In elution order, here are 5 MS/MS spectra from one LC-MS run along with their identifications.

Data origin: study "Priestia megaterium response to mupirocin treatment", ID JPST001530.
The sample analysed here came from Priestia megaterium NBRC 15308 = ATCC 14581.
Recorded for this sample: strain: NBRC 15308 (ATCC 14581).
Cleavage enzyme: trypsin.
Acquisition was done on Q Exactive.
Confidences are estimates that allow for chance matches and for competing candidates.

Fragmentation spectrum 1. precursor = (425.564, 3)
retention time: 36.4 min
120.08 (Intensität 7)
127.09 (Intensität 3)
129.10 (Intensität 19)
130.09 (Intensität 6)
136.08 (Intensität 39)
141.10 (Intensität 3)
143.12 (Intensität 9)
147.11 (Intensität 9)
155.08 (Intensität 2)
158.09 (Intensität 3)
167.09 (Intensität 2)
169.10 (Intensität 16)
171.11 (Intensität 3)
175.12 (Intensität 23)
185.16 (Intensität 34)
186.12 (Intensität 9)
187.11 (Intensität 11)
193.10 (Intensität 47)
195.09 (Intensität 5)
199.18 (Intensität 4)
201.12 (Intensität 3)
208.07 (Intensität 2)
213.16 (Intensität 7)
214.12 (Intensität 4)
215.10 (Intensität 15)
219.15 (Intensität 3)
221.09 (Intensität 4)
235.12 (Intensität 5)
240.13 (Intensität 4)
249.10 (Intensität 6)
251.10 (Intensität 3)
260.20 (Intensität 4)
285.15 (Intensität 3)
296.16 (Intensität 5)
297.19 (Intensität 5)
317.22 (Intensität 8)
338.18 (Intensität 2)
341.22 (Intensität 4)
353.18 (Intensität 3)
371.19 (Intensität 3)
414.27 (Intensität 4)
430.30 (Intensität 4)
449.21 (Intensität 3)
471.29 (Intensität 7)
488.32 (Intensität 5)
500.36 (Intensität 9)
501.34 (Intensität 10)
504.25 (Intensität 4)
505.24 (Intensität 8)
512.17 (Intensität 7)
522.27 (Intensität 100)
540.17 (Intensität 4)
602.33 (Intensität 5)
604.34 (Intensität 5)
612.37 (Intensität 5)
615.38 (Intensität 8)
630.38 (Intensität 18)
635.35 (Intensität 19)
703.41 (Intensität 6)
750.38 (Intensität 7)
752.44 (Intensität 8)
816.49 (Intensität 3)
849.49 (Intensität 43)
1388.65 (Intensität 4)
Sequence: NVAVTSTMGPGIK (good)
Cleavages seen: 8 of 12
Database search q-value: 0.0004
Protein: Large ribosomal subunit protein uL1 (rplA, A0A0B6AP25)
Observed mass: 1273.670 Da
Residues whose order the peaks leave open: N1-V2, V4-T7
Peak assignments:
120.08 (Intensität 7) "?"
127.09 (Intensität 3) "?"
129.10 (Intensität 19) "y1-H2O"
130.09 (Intensität 6) "y1-NH3"
136.08 (Intensität 39) "?"
141.10 (Intensität 3) "?"
143.12 (Intensität 9) "?"
147.11 (Intensität 9) "y1"
155.08 (Intensität 2) "?"
158.09 (Intensität 3) "?"
167.09 (Intensität 2) "?"
169.10 (Intensität 16) "?"
171.11 (Intensität 3) "?"
175.12 (Intensität 23) "?"
185.16 (Intensität 34) "?"
186.12 (Intensität 9) "a2"
187.11 (Intensität 11) "?"
193.10 (Intensität 47) "?"
195.09 (Intensität 5) "?"
199.18 (Intensität 4) "?"
201.12 (Intensität 3) "?"
208.07 (Intensität 2) "?"
213.16 (Intensität 7) "?"
214.12 (Intensität 4) "b2"
215.10 (Intensität 15) "?"
219.15 (Intensität 3) "?"
221.09 (Intensität 4) "?"
235.12 (Intensität 5) "?"
240.13 (Intensität 4) "?"
249.10 (Intensität 6) "?"
251.10 (Intensität 3) "?"
260.20 (Intensität 4) "y2"
285.15 (Intensität 3) "b3"
296.16 (Intensität 5) "?"
297.19 (Intensität 5) "?"
317.22 (Intensität 8) "y3"
338.18 (Intensität 2) "?"
341.22 (Intensität 4) "?"
353.18 (Intensität 3) "?"
371.19 (Intensität 3) "?"
414.27 (Intensität 4) "y4"
430.30 (Intensität 4) "?"
449.21 (Intensität 3) "?"
471.29 (Intensität 7) "y5"
488.32 (Intensität 5) "?"
500.36 (Intensität 9) "?"
501.34 (Intensität 10) "?"
504.25 (Intensität 4) "?"
505.24 (Intensität 8) "?"
512.17 (Intensität 7) "?"
522.27 (Intensität 100) "?"
540.17 (Intensität 4) "?"
602.33 (Intensität 5) "y6"
604.34 (Intensität 5) "?"
612.37 (Intensität 5) "?"
615.38 (Intensität 8) "?"
630.38 (Intensität 18) "?"
635.35 (Intensität 19) "?"
703.41 (Intensität 6) "?"
750.38 (Intensität 7) "?"
752.44 (Intensität 8) "?"
816.49 (Intensität 3) "?"
849.49 (Intensität 43) "?"
1388.65 (Intensität 4) "?"

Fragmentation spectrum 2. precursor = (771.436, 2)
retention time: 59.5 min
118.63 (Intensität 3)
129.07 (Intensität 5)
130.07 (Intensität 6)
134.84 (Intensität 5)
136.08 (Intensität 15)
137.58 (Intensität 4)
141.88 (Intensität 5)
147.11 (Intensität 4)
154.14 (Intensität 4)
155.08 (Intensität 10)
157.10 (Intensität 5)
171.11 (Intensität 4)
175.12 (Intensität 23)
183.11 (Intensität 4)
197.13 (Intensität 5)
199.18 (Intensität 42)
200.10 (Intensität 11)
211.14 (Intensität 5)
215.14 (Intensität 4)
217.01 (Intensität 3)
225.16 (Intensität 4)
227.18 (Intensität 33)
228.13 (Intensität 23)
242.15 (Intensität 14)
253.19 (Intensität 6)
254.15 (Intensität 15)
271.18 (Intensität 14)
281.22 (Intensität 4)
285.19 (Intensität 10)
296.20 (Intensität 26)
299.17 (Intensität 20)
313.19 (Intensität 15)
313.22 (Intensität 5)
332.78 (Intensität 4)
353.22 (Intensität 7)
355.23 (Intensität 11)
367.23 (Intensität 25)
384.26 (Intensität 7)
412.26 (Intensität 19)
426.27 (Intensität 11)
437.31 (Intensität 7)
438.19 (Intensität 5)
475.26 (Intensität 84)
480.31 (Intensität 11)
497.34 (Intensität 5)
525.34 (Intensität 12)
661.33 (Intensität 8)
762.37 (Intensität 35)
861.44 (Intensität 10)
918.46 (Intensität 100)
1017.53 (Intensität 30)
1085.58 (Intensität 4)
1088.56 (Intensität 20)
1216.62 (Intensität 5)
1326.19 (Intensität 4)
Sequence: LLVGAAVGVTADSNVR (firm)
Cleavages seen: 10 of 15
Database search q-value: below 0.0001
Protein: Inosine-5'-monophosphate dehydrogenase (guaB, A0A0B6AHX8)
Observed mass: 1540.857 Da
Residues whose order the peaks leave open: G4-A5, A11-D12, S13-V15
Peak assignments:
118.63 (Intensität 3) "?"
129.07 (Intensität 5) "internal GA"
130.07 (Intensität 6) "?"
134.84 (Intensität 5) "?"
136.08 (Intensität 15) "?"
137.58 (Intensität 4) "?"
141.88 (Intensität 5) "?"
147.11 (Intensität 4) "?"
154.14 (Intensität 4) "?"
155.08 (Intensität 10) "?"
157.10 (Intensität 5) "internal VG"
171.11 (Intensität 4) "internal AV"
175.12 (Intensität 23) "y1"
183.11 (Intensität 4) "?"
197.13 (Intensität 5) "?"
199.18 (Intensität 42) "a2"
200.10 (Intensität 11) "internal GAA"
211.14 (Intensität 5) "?"
215.14 (Intensität 4) "?"
217.01 (Intensität 3) "?"
225.16 (Intensität 4) "?"
227.18 (Intensität 33) "b2"
228.13 (Intensität 23) "internal VGA"
242.15 (Intensität 14) "internal AAV"
253.19 (Intensität 6) "?"
254.15 (Intensität 15) "?"
271.18 (Intensität 14) "?"
281.22 (Intensität 4) "?"
285.19 (Intensität 10) "?"
296.20 (Intensität 26) "?"
299.17 (Intensität 20) "internal VGAA"
313.19 (Intensität 15) "?"
313.22 (Intensität 5) "?"
332.78 (Intensität 4) "?"
353.22 (Intensität 7) "?"
355.23 (Intensität 11) "?"
367.23 (Intensität 25) "?"
384.26 (Intensität 7) "?"
412.26 (Intensität 19) "?"
426.27 (Intensität 11) "?"
437.31 (Intensität 7) "?"
438.19 (Intensität 5) "?"
475.26 (Intensität 84) "y4"
480.31 (Intensität 11) "?"
497.34 (Intensität 5) "a6"
525.34 (Intensität 12) "b6"
661.33 (Intensität 8) "y6"
762.37 (Intensität 35) "y7"
861.44 (Intensität 10) "y8"
918.46 (Intensität 100) "y9"
1017.53 (Intensität 30) "y10"
1085.58 (Intensität 4) "?"
1088.56 (Intensität 20) "y11"
1216.62 (Intensität 5) "y13"
1326.19 (Intensität 4) "?"

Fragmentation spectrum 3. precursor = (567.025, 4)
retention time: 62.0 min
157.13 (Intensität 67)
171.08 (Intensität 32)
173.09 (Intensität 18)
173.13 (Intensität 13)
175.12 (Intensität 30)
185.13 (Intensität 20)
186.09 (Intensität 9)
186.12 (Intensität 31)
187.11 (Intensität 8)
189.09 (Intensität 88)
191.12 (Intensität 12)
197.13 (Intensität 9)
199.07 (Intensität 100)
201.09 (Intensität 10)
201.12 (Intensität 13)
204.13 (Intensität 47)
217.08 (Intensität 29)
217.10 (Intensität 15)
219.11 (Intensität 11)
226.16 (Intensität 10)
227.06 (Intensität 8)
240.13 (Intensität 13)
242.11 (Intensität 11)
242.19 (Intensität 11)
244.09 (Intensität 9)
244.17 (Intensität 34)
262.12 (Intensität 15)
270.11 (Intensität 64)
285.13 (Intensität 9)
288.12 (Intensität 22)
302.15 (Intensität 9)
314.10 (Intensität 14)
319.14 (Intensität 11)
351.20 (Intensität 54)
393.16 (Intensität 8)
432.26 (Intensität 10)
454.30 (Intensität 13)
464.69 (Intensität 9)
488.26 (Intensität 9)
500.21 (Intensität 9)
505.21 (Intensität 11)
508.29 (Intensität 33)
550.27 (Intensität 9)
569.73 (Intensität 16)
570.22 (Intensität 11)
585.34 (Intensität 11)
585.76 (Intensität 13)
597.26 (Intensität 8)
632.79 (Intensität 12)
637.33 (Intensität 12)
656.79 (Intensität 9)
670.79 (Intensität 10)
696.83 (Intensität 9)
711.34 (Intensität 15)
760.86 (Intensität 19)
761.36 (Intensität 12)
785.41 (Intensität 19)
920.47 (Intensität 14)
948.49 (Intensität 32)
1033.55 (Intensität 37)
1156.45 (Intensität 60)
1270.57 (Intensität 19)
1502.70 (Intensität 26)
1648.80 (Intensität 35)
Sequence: DTDTALKENEDIFREHFGK (good)
Cleavages seen: 8 of 18
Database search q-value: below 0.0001
Protein: FeS assembly protein SufB (sufB, A0A0B6ASY4)
Observed mass: 2264.071 Da
Residues whose order the peaks leave open: D1-T2, D3-K7, E8-D11, F13-R14, G18-K19
Peak assignments:
157.13 (Intensität 67) "?"
171.08 (Intensität 32) "?"
173.09 (Intensität 18) "?"
173.13 (Intensität 13) "?"
175.12 (Intensität 30) "?"
185.13 (Intensität 20) "?"
186.09 (Intensität 9) "?"
186.12 (Intensität 31) "y2-H2O"
187.11 (Intensität 8) "y2-NH3"
189.09 (Intensität 88) "a2"
191.12 (Intensität 12) "?"
197.13 (Intensität 9) "?"
199.07 (Intensität 100) "b2-H2O"
201.09 (Intensität 10) "?"
201.12 (Intensität 13) "?"
204.13 (Intensität 47) "y2"
217.08 (Intensität 29) "b2"
217.10 (Intensität 15) "?"
219.11 (Intensität 11) "?"
226.16 (Intensität 10) "?"
227.06 (Intensität 8) "?"
240.13 (Intensität 13) "?"
242.11 (Intensität 11) "?"
242.19 (Intensität 11) "?"
244.09 (Intensität 9) "?"
244.17 (Intensität 34) "?"
262.12 (Intensität 15) "?"
270.11 (Intensität 64) "internal DTA-H2O"
285.13 (Intensität 9) "?"
288.12 (Intensität 22) "internal DTA"
302.15 (Intensität 9) "?"
314.10 (Intensität 14) "b3-H2O"
319.14 (Intensität 11) "?"
351.20 (Intensität 54) "y3"
393.16 (Intensität 8) "?"
432.26 (Intensität 10) "?"
454.30 (Intensität 13) "?"
464.69 (Intensität 9) "?"
488.26 (Intensität 9) "y4"
500.21 (Intensität 9) "?"
505.21 (Intensität 11) "?"
508.29 (Intensität 33) "y8-H2O 2+"
550.27 (Intensität 9) "b14 3+"
569.73 (Intensität 16) "?"
570.22 (Intensität 11) "?"
585.34 (Intensität 11) "?"
585.76 (Intensität 13) "?"
597.26 (Intensität 8) "?"
632.79 (Intensität 12) "?"
637.33 (Intensität 12) "?"
656.79 (Intensität 9) "?"
670.79 (Intensität 10) "?"
696.83 (Intensität 9) "?"
711.34 (Intensität 15) "?"
760.86 (Intensität 19) "y12 2+"
761.36 (Intensität 12) "?"
785.41 (Intensität 19) "?"
920.47 (Intensität 14) "y7"
948.49 (Intensität 32) "?"
1033.55 (Intensität 37) "y8"
1156.45 (Intensität 60) "?"
1270.57 (Intensität 19) "?"
1502.70 (Intensität 26) "y12-H2O"
1648.80 (Intensität 35) "b14"

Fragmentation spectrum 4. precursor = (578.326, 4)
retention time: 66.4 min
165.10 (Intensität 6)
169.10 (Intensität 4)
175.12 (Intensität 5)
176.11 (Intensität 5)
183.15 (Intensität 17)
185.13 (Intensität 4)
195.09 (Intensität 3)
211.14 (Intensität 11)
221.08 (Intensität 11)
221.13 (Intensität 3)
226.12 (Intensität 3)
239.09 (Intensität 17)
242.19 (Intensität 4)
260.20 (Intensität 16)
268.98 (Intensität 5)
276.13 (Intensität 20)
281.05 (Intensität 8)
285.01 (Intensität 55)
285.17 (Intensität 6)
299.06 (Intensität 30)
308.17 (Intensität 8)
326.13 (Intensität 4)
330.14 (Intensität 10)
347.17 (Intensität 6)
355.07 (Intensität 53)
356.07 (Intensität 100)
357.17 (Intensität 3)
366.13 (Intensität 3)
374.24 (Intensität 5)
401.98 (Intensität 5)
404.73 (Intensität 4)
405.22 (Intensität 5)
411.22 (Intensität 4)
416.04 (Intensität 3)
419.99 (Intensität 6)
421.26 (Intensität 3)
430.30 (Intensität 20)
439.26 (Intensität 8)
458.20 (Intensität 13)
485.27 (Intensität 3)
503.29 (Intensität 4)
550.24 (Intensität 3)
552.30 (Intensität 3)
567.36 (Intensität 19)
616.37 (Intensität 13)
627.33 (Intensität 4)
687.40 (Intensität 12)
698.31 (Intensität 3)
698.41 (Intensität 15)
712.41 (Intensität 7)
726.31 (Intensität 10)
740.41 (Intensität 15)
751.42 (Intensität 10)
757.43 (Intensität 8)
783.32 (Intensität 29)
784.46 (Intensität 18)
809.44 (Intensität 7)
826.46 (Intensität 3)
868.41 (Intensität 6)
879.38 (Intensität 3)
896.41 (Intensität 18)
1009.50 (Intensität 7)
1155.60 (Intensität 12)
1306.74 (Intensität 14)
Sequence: RQPGSTIKPILDYGPAIENLK (good)
Cleavages seen: 10 of 20
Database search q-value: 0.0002
Protein: Penicillin-binding protein 1A/1B (ponA, A0A0B6AZ34)
Observed mass: 2309.275 Da
Residues whose order the peaks leave open: R1-Q2, P3-T6, K8-D12, Y13-G14, L20-K21
Peak assignments:
165.10 (Intensität 6) "?"
169.10 (Intensität 4) "?"
175.12 (Intensität 5) "?"
176.11 (Intensität 5) "?"
183.15 (Intensität 17) "?"
185.13 (Intensität 4) "?"
195.09 (Intensität 3) "?"
211.14 (Intensität 11) "?"
221.08 (Intensität 11) "?"
221.13 (Intensität 3) "?"
226.12 (Intensität 3) "?"
239.09 (Intensität 17) "?"
242.19 (Intensität 4) "y2-H2O"
260.20 (Intensität 16) "y2"
268.98 (Intensität 5) "?"
276.13 (Intensität 20) "?"
281.05 (Intensität 8) "?"
285.01 (Intensität 55) "?"
285.17 (Intensität 6) "b2"
299.06 (Intensität 30) "?"
308.17 (Intensität 8) "?"
326.13 (Intensität 4) "?"
330.14 (Intensität 10) "?"
347.17 (Intensität 6) "?"
355.07 (Intensität 53) "?"
356.07 (Intensität 100) "?"
357.17 (Intensität 3) "?"
366.13 (Intensität 3) "?"
374.24 (Intensität 5) "y3"
401.98 (Intensität 5) "?"
404.73 (Intensität 4) "?"
405.22 (Intensität 5) "?"
411.22 (Intensität 4) "?"
416.04 (Intensität 3) "?"
419.99 (Intensität 6) "?"
421.26 (Intensität 3) "?"
430.30 (Intensität 20) "?"
439.26 (Intensität 8) "?"
458.20 (Intensität 13) "?"
485.27 (Intensität 3) "y4-H2O"
503.29 (Intensität 4) "y4"
550.24 (Intensität 3) "?"
552.30 (Intensität 3) "?"
567.36 (Intensität 19) "?"
616.37 (Intensität 13) "y5"
627.33 (Intensität 4) "b6"
687.40 (Intensität 12) "y6"
698.31 (Intensität 3) "?"
698.41 (Intensität 15) "?"
712.41 (Intensität 7) "a7"
726.31 (Intensität 10) "?"
740.41 (Intensität 15) "b7"
751.42 (Intensität 10) "?"
757.43 (Intensität 8) "?"
783.32 (Intensität 29) "?"
784.46 (Intensität 18) "y7"
809.44 (Intensität 7) "?"
826.46 (Intensität 3) "?"
868.41 (Intensität 6) "?"
879.38 (Intensität 3) "?"
896.41 (Intensität 18) "?"
1009.50 (Intensität 7) "?"
1155.60 (Intensität 12) "?"
1306.74 (Intensität 14) "b12"

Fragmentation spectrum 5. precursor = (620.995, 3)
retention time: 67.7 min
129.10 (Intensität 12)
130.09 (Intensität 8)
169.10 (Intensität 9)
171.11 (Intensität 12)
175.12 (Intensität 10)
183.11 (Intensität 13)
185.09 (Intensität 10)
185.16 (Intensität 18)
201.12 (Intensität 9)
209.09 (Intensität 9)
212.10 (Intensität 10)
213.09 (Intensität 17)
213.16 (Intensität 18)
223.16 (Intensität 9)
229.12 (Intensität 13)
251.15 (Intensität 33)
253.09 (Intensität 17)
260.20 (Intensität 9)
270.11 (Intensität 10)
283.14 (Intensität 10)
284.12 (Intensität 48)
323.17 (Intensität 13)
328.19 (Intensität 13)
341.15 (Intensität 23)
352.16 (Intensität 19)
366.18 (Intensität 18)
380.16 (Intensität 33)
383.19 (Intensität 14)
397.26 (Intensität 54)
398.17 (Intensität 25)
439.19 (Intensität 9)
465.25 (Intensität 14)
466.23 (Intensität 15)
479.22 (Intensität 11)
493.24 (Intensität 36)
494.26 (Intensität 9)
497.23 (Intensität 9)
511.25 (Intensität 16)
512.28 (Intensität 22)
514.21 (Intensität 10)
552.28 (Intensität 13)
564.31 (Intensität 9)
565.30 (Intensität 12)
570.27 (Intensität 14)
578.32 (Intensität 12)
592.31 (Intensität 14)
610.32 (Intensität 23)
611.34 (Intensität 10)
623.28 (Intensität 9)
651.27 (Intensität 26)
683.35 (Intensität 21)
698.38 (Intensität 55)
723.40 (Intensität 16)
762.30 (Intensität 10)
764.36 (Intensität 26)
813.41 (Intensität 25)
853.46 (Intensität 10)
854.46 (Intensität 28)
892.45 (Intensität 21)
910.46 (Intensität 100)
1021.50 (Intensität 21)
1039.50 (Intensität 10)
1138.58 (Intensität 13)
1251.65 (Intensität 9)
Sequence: IGGPADVLVEPDSVDHLK (firm)
Cleavages seen: 11 of 17
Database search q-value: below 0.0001
Protein: UDP-N-acetylenolpyruvoylglucosamine reductase (murB, A0A0B6AP97)
Observed mass: 1859.963 Da
Residues whose order the peaks leave open: I1-G2, G3-D6, S13-V14, L17-K18
Peak assignments:
129.10 (Intensität 12) "y1-H2O"
130.09 (Intensität 8) "y1-NH3"
169.10 (Intensität 9) "internal PA"
171.11 (Intensität 12) "b2"
175.12 (Intensität 10) "?"
183.11 (Intensität 13) "?"
185.09 (Intensität 10) "internal PD-CO"
185.16 (Intensität 18) "internal VL-CO"
201.12 (Intensität 9) "internal VE-CO"
209.09 (Intensität 9) "?"
212.10 (Intensität 10) "internal GGP"
213.09 (Intensität 17) "internal PD"
213.16 (Intensität 18) "internal VL"
223.16 (Intensität 9) "internal HL-CO"
229.12 (Intensität 13) "internal VE"
251.15 (Intensität 33) "internal HL"
253.09 (Intensität 17) "internal DH"
260.20 (Intensität 9) "y2"
270.11 (Intensität 10) "?"
283.14 (Intensität 10) "internal GGPA"
284.12 (Intensität 48) "internal PAD"
323.17 (Intensität 13) "?"
328.19 (Intensität 13) "internal DVL"
341.15 (Intensität 23) "internal GPAD"
352.16 (Intensität 19) "internal VDH"
366.18 (Intensität 18) "internal DHL"
380.16 (Intensität 33) "?"
383.19 (Intensität 14) "internal PADV"
397.26 (Intensität 54) "y3"
398.17 (Intensität 25) "?"
439.19 (Intensität 9) "internal SVDH"
465.25 (Intensität 14) "internal VDHL"
466.23 (Intensität 15) "?"
479.22 (Intensität 11) "?"
493.24 (Intensität 36) "b6-H2O"
494.26 (Intensität 9) "?"
497.23 (Intensität 9) "?"
511.25 (Intensität 16) "b6"
512.28 (Intensität 22) "y4"
514.21 (Intensität 10) "internal PDSVD"
552.28 (Intensität 13) "?"
564.31 (Intensität 9) "?"
565.30 (Intensität 12) "?"
570.27 (Intensität 14) "?"
578.32 (Intensität 12) "?"
592.31 (Intensität 14) "b7-H2O"
610.32 (Intensität 23) "b7"
611.34 (Intensität 10) "?"
623.28 (Intensität 9) "?"
651.27 (Intensität 26) "internal PDSVDH"
683.35 (Intensität 21) "?"
698.38 (Intensität 55) "y6"
723.40 (Intensität 16) "b8"
762.30 (Intensität 10) "?"
764.36 (Intensität 26) "?"
813.41 (Intensität 25) "y7"
853.46 (Intensität 10) "?"
854.46 (Intensität 28) "?"
892.45 (Intensität 21) "y8-H2O"
910.46 (Intensität 100) "y8"
1021.50 (Intensität 21) "y9-H2O"
1039.50 (Intensität 10) "y9"
1138.58 (Intensität 13) "y10"
1251.65 (Intensität 9) "y11"